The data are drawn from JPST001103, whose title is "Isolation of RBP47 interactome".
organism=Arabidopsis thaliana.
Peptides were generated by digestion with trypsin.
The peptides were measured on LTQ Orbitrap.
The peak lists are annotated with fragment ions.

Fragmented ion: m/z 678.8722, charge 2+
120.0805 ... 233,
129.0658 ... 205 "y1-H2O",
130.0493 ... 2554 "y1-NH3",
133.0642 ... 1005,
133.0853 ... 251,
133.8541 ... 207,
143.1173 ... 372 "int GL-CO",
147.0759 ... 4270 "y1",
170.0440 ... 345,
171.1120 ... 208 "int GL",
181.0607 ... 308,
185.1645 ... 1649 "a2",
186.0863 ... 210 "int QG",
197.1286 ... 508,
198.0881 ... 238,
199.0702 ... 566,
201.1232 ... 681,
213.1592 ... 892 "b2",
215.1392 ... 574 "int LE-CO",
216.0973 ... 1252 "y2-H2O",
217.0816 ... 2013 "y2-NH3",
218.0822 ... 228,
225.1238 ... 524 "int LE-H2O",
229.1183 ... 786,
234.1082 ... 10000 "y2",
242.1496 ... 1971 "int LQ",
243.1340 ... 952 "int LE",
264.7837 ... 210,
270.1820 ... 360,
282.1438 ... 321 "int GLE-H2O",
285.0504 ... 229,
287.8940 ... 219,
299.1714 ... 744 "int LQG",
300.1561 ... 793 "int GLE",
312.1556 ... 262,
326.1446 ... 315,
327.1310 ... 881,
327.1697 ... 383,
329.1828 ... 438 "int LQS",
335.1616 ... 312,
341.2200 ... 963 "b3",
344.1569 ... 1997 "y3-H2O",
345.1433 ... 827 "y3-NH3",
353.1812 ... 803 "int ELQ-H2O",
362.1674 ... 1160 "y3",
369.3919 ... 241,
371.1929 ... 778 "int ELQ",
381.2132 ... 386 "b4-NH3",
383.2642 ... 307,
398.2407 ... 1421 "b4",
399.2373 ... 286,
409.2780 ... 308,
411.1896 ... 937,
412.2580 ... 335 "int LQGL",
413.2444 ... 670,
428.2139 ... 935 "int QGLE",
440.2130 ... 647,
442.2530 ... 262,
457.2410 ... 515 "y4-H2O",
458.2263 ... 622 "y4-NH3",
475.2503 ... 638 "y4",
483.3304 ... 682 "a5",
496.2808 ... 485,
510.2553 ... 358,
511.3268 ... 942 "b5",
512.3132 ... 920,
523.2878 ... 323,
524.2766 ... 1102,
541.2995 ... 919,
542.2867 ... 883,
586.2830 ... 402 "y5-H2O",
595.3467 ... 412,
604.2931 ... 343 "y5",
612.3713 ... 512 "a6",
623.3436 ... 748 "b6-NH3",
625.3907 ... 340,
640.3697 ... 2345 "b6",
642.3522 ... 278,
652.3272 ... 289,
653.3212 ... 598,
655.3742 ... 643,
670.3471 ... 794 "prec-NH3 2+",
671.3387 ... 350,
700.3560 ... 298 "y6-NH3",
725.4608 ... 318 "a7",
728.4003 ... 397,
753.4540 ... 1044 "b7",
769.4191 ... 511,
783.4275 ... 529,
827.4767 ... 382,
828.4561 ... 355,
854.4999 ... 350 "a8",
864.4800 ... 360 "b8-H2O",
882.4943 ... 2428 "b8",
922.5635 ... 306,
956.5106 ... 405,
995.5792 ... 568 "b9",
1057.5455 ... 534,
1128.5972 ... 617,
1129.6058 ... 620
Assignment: VLQGLEIELQSQ
Estimated confidence: 0.99
Also possible: nothing close
Modified residues: none
Precursor error: +0.1 ppm
Intensity explained: 68%
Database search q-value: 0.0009
From protein: Keratin, type I cytoskeletal 16 (KRT16, P08779)
Residues: 339-350
Taxon: Homo sapiens
Observed mass: 1355.730 Da
Specificity: one end was not made by the enzyme
Order not shown by the fragments: V1-L2